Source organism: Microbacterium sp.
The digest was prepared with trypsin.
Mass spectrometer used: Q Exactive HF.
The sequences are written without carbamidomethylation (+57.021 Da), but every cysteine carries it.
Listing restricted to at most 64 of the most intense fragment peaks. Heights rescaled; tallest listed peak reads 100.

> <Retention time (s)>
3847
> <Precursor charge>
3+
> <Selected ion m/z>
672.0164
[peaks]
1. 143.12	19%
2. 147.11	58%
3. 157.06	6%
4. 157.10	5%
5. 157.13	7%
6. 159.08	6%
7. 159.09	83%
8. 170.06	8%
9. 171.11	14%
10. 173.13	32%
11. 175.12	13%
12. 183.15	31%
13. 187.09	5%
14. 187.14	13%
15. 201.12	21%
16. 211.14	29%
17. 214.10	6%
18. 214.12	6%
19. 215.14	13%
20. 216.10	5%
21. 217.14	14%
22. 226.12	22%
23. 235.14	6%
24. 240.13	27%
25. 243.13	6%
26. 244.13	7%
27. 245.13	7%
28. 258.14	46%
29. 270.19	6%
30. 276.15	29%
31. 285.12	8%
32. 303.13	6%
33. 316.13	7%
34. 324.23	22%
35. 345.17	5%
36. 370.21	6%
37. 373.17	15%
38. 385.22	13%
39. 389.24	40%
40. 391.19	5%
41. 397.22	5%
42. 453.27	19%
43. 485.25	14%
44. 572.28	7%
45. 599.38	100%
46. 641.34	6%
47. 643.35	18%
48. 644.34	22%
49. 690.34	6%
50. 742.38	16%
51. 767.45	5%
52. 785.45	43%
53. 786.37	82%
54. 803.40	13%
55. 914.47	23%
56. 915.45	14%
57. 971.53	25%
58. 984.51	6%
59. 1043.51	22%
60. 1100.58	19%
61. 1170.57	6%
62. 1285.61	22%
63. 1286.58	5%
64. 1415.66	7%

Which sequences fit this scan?
VNRDSVDKEWWPILEK
Confidence: 0.99
Runners-up: nothing close

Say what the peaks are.
147.11 y1; 276.15 y2; 389.24 y3; 599.38 y5; 785.45 y6; 971.53 y7; 1100.58 y8; 214.12 b2; 370.21 b3; 485.25 b4; 572.28 b5; 786.37 b7; 914.47 b8; 1043.51 b9; 1415.66 b11; 258.14 y2-H2O; 767.45 y6-H2O; 183.15 int PI-CO; 211.14 int PI; 215.14 int LE-CO; 243.13 int LE; 244.13 int DK; 316.13 int EW; 324.23 int PIL; 345.17 int WW-CO; 373.17 int WW; 397.22 int WPI; 453.27 int PILE; 159.09 immonium W
Probably mixed in: VTGGSITLDGEELTHLSER/3 at m/z 672.01, with 175.12 y1; 201.12 b2; 391.19 y3; 641.34 y5; 742.38 y6; 984.51 y8; 1170.57 y10; 1285.61 y11